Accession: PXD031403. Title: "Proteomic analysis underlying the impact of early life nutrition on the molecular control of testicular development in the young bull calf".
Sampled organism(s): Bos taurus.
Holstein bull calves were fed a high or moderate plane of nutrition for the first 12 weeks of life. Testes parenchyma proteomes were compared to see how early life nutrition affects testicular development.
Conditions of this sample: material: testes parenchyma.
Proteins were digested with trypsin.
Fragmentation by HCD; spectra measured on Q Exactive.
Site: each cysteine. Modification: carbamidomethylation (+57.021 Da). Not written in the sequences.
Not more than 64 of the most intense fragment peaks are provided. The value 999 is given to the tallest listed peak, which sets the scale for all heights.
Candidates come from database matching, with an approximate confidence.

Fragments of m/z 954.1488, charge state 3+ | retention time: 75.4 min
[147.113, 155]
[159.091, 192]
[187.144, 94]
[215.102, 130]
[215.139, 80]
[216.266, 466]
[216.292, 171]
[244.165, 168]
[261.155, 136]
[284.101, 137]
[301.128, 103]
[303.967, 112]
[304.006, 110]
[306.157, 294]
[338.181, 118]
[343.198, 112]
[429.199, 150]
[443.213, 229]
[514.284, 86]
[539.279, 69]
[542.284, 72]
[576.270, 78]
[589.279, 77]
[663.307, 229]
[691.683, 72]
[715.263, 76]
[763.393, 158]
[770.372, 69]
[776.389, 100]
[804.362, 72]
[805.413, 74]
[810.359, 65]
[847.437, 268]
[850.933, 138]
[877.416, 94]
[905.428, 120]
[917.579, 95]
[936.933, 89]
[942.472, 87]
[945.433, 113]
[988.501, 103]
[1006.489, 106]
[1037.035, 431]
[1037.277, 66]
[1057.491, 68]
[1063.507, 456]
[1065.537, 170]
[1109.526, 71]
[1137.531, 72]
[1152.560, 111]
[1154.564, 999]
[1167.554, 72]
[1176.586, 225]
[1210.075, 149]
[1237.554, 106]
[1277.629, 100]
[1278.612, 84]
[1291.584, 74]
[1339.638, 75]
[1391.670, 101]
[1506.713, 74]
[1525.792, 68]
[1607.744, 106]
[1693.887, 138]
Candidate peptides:
  TLGAVDSSGPPGQPAPASASAVHASLLDMR (0.90)
Modified residues: none
Mass error: +2.1 ppm
Matched intensity: 29%
From protein: KIAA1217 (KIAA1217, A0A3Q1N716)
Protein's organism: Bos taurus
Neutral mass: 2859.425 Da
Stretches of unproven order: T1-L2, G3-A4, P11-Q13, P14-A15, P16-V22, A24-D28, M29-R30
Labelled peaks: a2 (187.144), b2 (215.139), a3 (244.165), y2 (306.157), b4 (343.198), b6-H2O (539.279), y15^2 (763.393), b9-H2O (770.372), y7 (805.413), y17^2 (847.437), y8 (942.472), y20^2 (988.501), y21^2 (1037.035), y22^2 (1065.537), y24^2 (1152.560), b13 (1167.554), y25^2 (1210.075), y15 (1525.792), y17 (1693.887)
Another precursor seems to contribute: WNTDNTLGTEISWENK, 2+, precursor 954.44. Ions: y1 (147.113), y2 (261.155), b2 (301.128), y5 (663.307), y6 (776.389), y7 (905.428), y9 (1063.507), y10 (1176.586), y11 (1277.629), y12 (1391.670), y14 (1607.744)